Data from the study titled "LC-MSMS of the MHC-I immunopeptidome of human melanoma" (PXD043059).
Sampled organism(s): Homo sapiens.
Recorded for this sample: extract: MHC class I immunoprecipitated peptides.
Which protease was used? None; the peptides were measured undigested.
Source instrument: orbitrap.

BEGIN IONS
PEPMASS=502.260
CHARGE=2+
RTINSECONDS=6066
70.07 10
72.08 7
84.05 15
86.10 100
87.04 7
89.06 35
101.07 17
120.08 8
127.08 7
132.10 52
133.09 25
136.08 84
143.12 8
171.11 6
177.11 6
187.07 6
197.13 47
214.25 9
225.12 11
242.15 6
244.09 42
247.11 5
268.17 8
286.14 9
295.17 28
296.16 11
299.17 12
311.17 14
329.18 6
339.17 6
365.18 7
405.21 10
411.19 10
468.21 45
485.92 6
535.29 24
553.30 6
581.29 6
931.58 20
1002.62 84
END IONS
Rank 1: [-17.0265]-QLADGLQYI
Estimated confidence: near certain
PTMs: cyclisation to pyroglutamate on the N-terminus
Share of listed intensity explained: 65%
Backbone bonds with an ion: 7 of 8
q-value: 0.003
From protein: Pre-mRNA-processing-splicing factor 8 (PRPF8, Q6P2Q9)
Species: Homo sapiens
Precursor neutral mass: 1002.505 Da
Order not shown by the fragments: Q1-L2
What each peak is:
132.10: y1 +I
295.17: y2 +Y
225.12: b2 +[-17.0265]-QL
296.16: b3 +A
411.19: b4 +D
468.21: b5 +G
581.29: b6 +L
405.21: y3-H2O
84.05: a1
197.13: a2
268.17: a3
553.30: a6
143.12: GL-CO internal
171.11: GL internal
187.07: AD internal
242.15: LQ internal
244.09: ADG internal
286.14: DGL internal
299.17: GLQ internal
86.10: immonium L/I
101.07: immonium Q
136.08: immonium Y